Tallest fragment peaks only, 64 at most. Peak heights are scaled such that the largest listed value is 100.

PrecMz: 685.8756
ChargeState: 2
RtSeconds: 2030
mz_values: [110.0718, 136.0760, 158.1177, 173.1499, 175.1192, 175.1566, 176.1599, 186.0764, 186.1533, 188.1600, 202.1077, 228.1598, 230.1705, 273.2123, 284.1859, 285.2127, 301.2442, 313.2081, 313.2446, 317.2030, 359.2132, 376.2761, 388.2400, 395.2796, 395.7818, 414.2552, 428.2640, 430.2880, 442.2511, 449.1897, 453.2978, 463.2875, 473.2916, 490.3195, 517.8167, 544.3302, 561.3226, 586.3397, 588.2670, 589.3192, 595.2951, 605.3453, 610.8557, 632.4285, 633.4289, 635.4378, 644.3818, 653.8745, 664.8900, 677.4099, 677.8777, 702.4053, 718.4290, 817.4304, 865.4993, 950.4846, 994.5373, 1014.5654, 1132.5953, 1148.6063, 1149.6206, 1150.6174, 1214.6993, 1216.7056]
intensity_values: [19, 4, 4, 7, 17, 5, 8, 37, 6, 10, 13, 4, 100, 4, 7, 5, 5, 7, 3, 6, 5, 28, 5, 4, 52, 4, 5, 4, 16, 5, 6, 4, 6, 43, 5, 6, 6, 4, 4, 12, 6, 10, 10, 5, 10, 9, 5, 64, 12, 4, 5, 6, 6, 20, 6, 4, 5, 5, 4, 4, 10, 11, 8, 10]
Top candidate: (+229.16)-M(+15.99)EFIDNK(+229.16) [90%]
PTMs: a TMT 6/10/11-plex tag on the N-terminus, oxidation on M1 and a TMT 6/10/11-plex tag on K7
Calculated monoisotopic mass: 1369.7317 Da
Precursor mass error: +3.6 ppm
Matched intensity: 44%
Source protein: Serum response factor (Srf, Q9JM73)
Location: 144-150
Organism: Mus musculus
Order taken from the database: none
What each peak is: tag ion 230.1705; y1 376.2761; b2-CH4SO 442.2511; y2-NH3 473.2916; y2 490.3195; b3-CH4SO 589.3192; y3 605.3453; prec-CH4SO^2+ 653.8745; b4-CH4SO 702.4053; y4 718.4290; b5-CH4SO 817.4304; y5 865.4993; y6 994.5373

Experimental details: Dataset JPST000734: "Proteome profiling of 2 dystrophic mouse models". The sample was sourced from Mus musculus. Sample details: strain: C57BL/6 background; material: tibialis anterior muscle; health: mixed: healthy and Duchenne muscular dystrophy models; time: 80 weeks of age; multiplexed genotypes: wild type, mdx, mdx52 (3 mice each); fraction: IEF fraction 39. The protease here was trypsin. MS/MS on Q Exactive, fragmentation by HCD.